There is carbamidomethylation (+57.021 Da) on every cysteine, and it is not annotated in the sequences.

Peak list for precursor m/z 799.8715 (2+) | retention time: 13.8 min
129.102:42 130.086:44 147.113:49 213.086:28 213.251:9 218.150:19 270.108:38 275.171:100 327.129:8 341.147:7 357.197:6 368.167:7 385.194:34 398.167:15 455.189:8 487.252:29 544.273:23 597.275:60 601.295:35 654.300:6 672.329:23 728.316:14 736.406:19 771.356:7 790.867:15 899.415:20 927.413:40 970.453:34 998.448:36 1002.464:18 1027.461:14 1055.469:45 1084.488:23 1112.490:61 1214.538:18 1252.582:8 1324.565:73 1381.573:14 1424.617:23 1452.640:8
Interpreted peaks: 147.11 y1 +K | 218.15 y2 +A | 275.17 y3 +G | 487.25 y5 +PD | 544.27 y6 +G | 601.30 y7 +G | 672.33 y8 +A | 1002.46 y11 +MAQ | 1214.54 y13 +PD | 771.36 y17++ | 385.19 b5 | 597.28 b7 +PD | 728.32 b8 +M | 927.41 b10 +AQ | 998.45 b11 +A | 1055.47 b12 +G | 1112.49 b13 +G | 1324.57 b15 +PD | 1452.64 b17 +GA | 129.10 y1-H2O | 130.09 y1-NH3 | 368.17 b5-NH3 | 357.20 a5 | 899.42 a10 | 970.45 a11 | 1084.49 a13 | 790.87 precursor-H2O++ | 213.09 internal PD | 270.11 internal GPD | 327.13 internal GGPD | 341.15 internal PDGA
Proposed sequence: GGGGRPDMAQAGGPDGAK, probability 99%
Calculated monoisotopic mass: 1597.7267 Da; Intensity explained: 89%; Bonds covered: 11 of 17; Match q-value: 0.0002

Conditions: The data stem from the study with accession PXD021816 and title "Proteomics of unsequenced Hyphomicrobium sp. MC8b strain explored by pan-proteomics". organism=Hyphomicrobium sp. MC8b. Sample details: strain: MC8b; material: cells; medium: mineral minimal medium; time: exponential phase; genome: PRJEB40967. The protein sample was treated with trypsin for digestion. MS used: Q Exactive HF.